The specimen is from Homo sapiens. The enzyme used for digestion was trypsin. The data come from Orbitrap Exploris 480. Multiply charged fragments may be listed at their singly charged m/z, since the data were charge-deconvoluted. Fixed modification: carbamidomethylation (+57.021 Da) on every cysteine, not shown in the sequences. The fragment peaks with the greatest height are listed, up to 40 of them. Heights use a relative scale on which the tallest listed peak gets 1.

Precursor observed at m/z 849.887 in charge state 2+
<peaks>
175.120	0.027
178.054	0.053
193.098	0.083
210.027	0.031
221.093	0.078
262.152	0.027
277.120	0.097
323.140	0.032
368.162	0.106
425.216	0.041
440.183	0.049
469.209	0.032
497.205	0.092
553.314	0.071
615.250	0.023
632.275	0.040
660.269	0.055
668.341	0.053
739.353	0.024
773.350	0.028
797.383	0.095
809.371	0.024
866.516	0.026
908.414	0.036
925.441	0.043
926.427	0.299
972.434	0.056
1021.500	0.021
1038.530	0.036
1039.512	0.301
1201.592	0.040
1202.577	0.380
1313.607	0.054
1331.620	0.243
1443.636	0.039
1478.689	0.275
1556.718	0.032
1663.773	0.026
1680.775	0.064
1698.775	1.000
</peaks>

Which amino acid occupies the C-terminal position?
Arginine (R).

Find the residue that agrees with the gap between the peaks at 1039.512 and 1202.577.
The spacing of 163.065 matches tyrosine (Y), whose residue mass is 163.063.

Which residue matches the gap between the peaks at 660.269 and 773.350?
A difference of 113.081 is observed; it matches leucine or isoleucine (L/I), residue mass 113.084.

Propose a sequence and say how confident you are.
- GYFEYIEEN(+0.98)KYSR	firm

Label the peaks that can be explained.
175.120 (y1), 193.098 (a2), 221.093 (b2), 262.152 (y2), 277.120 (int FE), 368.162 (b3), 425.216 (y3), 440.183 (int YFE), 469.209 (a4), 497.205 (b4), 553.314 (y4), 632.275 (a5), 660.269 (b5), 668.341 (y5), 773.350 (b6), 797.383 (y6), 908.414 (y7-H2O), 926.427 (y7), 1021.500 (y8-H2O), 1039.512 (y8), 1202.577 (y9), 1313.607 (y10-H2O), 1331.620 (y10), 1478.689 (y11), 1698.775 (prec)

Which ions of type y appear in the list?
y1, y2, y3, y4, y5, y6, y7, y8, y9, y10 and y11.

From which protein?
Heterogeneous nuclear ribonucleoprotein U (HNRNPU, Q00839), residues 256 to 268.

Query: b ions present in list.
b2, b3, b4, b5 and b6.